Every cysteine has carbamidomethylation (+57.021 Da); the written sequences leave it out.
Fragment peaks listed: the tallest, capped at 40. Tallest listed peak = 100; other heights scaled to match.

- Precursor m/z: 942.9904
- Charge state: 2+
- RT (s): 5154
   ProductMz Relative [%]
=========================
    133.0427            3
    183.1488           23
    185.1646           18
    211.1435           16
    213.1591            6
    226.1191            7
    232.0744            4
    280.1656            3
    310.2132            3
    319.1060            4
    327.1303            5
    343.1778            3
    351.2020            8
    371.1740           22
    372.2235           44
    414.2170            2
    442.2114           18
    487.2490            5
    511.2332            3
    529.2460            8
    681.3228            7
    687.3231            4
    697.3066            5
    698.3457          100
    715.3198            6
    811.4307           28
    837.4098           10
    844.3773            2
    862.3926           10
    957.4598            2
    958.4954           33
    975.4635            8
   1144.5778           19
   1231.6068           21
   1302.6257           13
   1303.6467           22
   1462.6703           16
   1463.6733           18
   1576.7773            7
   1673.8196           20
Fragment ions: y3 +PQK at 372.22, y4 +D at 487.25, y6 +PN at 698.35, y7 +L at 811.43, y8 +F at 958.50, y9 +W at 1144.58, y10 +S at 1231.61, y12 +CA at 1462.67, b2 +VI at 213.16, b3 +P at 310.21, y6-NH3 at 681.32, a2 at 185.16, int. IP-CO at 183.15, int. IP at 211.14, int. PQ at 226.12, int. CA at 232.07, int. CAS at 319.11, int. PND at 327.13, int. PLC at 371.17, int. PLCA at 442.21, int. PLCAS at 529.25, int. PLCASW at 715.32, imm C(cam) at 133.04, y12 isotope at 1463.67
Sequences that fit:
1. VIPLCASWFLPNDPQK, 99%
Elemental formula: C88H133N21O23S; Calculated monoisotopic mass: 1883.9604 Da; Precursor mass error: +3.1 ppm; Matched intensity: 78%; Backbone bonds with an ion: 10 of 15; Protein match: Rhodanese domain-containing protein (SMACR_07393, A0A8S8ZGU9); Protein positions: 55-70; Taxon: Sordaria macrospora; Measured neutral mass: 1883.966 Da; Residues the ladder does not order: V1-I2, C5-A6, P11-N12, P14-K16

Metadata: Source species: Sordaria macrospora. Recorded for this sample: strain: R19027 (wild type); genotype: wild type; genome: PRJNA391581; material: mycelium; time: 7 days; medium: BMM liquid medium; method: trypsin digestion, pH 8. The proteins underwent trypsin digestion.